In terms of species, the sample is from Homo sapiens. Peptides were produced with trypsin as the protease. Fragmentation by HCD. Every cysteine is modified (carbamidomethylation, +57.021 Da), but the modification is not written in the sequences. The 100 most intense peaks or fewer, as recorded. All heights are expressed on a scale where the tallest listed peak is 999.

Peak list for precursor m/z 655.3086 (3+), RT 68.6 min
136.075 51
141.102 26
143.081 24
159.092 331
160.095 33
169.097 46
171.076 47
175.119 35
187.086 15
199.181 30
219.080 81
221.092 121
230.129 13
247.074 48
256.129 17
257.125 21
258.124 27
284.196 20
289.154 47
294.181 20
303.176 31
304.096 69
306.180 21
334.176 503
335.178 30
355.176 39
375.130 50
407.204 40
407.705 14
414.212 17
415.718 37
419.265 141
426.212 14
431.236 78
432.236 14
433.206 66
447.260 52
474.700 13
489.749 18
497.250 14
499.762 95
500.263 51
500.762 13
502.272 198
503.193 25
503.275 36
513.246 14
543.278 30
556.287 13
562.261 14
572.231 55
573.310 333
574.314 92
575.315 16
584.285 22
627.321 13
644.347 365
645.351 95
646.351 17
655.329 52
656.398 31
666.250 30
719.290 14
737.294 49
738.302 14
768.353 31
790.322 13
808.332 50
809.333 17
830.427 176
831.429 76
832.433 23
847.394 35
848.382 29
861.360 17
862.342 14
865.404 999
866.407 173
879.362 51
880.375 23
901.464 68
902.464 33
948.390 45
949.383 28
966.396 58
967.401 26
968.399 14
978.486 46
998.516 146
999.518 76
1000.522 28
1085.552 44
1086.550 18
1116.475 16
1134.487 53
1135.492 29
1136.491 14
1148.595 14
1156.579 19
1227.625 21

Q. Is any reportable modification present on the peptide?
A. Modifications to report: none.

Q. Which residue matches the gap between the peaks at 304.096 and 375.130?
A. gap=71.034; residue=alanine (A); residue mass=71.037

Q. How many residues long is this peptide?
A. It has 19 residues.

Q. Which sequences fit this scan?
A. DMGAQYAAASPAWAAAQQR 0.99

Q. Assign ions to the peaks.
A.
Imm-Y: 136.08
internal-PA-CO: 141.10
internal-AA: 143.08
Imm-W: 159.09
Imm-W 13C: 160.10
internal-PA: 169.10
y1: 175.12
a2: 219.08
internal-AW-CO: 230.13
b2: 247.07
internal-ASP: 256.13
internal-QQ: 257.13
internal-AW: 258.12
y2: 303.18
b3: 304.10
internal-PAW: 355.18
b4: 375.13
y7-NH3 2+: 407.20
y7-NH3 2+ 13C: 407.71
y3-NH3: 414.21
y7 2+: 415.72
internal-PAWA: 426.21
y3: 431.24
y3 13C: 432.24
internal-PAWAA: 497.25
y9 2+: 499.76
y9 2+ 13C: 500.26
y9 2+ 13C2: 500.76
y4: 502.27
b5: 503.19
y4 13C: 503.28
y10 2+: 543.28
y5-NH3: 556.29
y5: 573.31
y5 13C: 574.31
y5 13C2: 575.32
y6-NH3: 627.32
y6: 644.35
y6 13C: 645.35
y6 13C2: 646.35
b6: 666.25
b7: 737.29
b7 13C: 738.30
b8-H2O: 790.32
b8: 808.33
b8 13C: 809.33
y7: 830.43
y7 13C: 831.43
y7 13C2: 832.43
b9-H2O: 861.36
b9-NH3: 862.34
b9: 879.36
y8: 901.46
y8 13C: 902.46
b10-H2O: 948.39
b10: 966.40
b10 13C: 967.40
b10 13C2: 968.40
y9: 998.52
y9 13C: 999.52
y9 13C2: 1000.52
y10: 1085.55
y10 13C: 1086.55
b12-H2O: 1116.48
b12: 1134.49
b12 13C: 1135.49
b12 13C2: 1136.49
y11: 1156.58
y12: 1227.63